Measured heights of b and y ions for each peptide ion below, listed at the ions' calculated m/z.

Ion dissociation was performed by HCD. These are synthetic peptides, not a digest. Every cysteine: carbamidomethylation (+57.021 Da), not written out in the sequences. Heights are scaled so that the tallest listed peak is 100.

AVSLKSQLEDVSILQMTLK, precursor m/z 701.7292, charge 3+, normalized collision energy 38
147.113:65 <y1>
171.113:86 <b2>
258.145:48 <b3>
260.197:43 <y2>
361.245:42 <y3>
371.229:8 <b4>
492.285:47 <y4>
620.344:46 <y5>
695.387:6 <y12(2+)>
714.414:30 <b7>
733.428:100 <y6>
827.499:19 <b8>
846.512:31 <y7>
933.544:80 <y8>
956.541:18 <b9>
1032.612:21 <y9>
1071.568:49 <b10>
1147.639:10 <y10>

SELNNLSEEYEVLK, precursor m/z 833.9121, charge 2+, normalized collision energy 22
147.113:9 <y1>
217.082:21 <b2>
260.197:15 <y2>
330.166:13 <b3>
359.265:8 <y3>
444.209:10 <b4>
488.308:8 <y4>
558.252:11 <b5>
612.311:1 <y10(2+)>
651.371:9 <y5>
669.333:4 <y11(2+)>
671.336:28 <b6>
725.875:39 <y12(2+)>
758.368:3 <b7>
780.414:12 <y6>
790.396:2 <y13(2+)>
887.411:2 <b8>
909.456:18 <y7>
996.488:100 <y8>
1016.453:3 <b9>
1109.573:23 <y9>
1179.516:1 <b10>
1223.615:17 <y10>
1308.559:2 <b11>
1337.658:19 <y11>
1407.627:4 <b12>
1450.742:4 <y12>
1520.712:2 <b13>

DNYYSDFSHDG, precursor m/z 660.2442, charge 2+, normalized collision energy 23
230.077:74 <b2>
328.125:8 <y3>
393.140:52 <b3>
415.157:12 <y4>
464.178:1 <y8(2+)>
545.709:14 <y9(2+)>
556.204:11 <b4>
562.226:11 <y5>
602.731:1 <y10(2+)>
622.728:1 <b10(2+)>
643.236:7 <b5>
677.253:19 <y6>
758.263:1 <b6>
764.285:100 <y7>
905.331:1 <b7>
927.348:89 <y8>
1090.411:42 <y9>
1129.422:1 <b9>

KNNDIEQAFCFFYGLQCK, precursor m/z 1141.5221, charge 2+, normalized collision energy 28
147.113:2 <y1>
243.145:4 <b2>
307.143:66 <y2>
357.188:10 <b3>
435.202:41 <y3>
472.215:46 <b4>
548.286:19 <y4>
585.299:39 <b5>
605.308:100 <y5>
714.342:39 <b6>
768.371:61 <y6>
842.400:29 <b7>
867.883:4 <b14(2+)>
913.437:44 <b8>
915.439:44 <y7>
988.454:3 <b16(2+)>
1060.506:37 <b9>
1062.508:37 <y8>
1068.469:4 <b17(2+)>
1077.475:20 <y17(2+)>
1220.536:16 <b10>
1222.538:47 <y9>
1367.605:21 <b11>
1369.607:52 <y10>
1440.644:49 <y11>
1514.673:18 <b12>
1568.703:28 <y12>
1677.737:12 <b13>
1697.745:23 <y13>
1810.829:7 <y14>
1847.842:3 <b15>